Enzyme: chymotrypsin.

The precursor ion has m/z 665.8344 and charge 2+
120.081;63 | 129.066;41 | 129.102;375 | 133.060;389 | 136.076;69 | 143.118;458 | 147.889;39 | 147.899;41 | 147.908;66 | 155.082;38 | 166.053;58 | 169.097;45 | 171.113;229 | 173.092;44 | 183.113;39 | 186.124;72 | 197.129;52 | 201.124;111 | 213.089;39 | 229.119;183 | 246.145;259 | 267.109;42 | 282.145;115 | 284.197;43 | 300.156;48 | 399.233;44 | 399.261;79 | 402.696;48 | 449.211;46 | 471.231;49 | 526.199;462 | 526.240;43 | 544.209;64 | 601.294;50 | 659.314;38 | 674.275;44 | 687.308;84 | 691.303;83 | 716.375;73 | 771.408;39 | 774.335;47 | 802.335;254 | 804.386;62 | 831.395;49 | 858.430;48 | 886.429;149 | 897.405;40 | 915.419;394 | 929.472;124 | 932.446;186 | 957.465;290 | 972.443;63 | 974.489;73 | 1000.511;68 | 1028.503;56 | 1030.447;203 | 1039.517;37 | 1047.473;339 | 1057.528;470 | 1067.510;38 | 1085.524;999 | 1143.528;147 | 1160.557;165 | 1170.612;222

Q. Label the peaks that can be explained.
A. 133.060 -> y1 +N; 246.145 -> y2 +I; 716.375 -> y6; 831.395 -> y7 +D; 932.446 -> y8 +T; 1047.473 -> y9 +D; 1160.557 -> y10 +I; 171.113 -> b2 +GI; 284.197 -> b3 +I; 771.408 -> b7; 886.429 -> b8 +D; 957.465 -> b9 +A; 1085.524 -> b10 +Q; 229.119 -> y2-NH3; 915.419 -> y8-NH3; 1030.447 -> y9-NH3; 1143.528 -> y10-NH3; 1067.510 -> b10-H2O; 143.118 -> a2; 858.430 -> a8; 929.472 -> a9; 1057.528 -> a10; 471.231 -> int. RDAQ

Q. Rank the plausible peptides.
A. GIIDTDRDAQIN
Reliability: very high, 99%

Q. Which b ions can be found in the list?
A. b2, b3, b7, b8, b9 and b10.

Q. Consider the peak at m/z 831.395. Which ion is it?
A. Peak at m/z 831.395, assigned y7: the last 7 residues (DRDAQIN), charge 1+.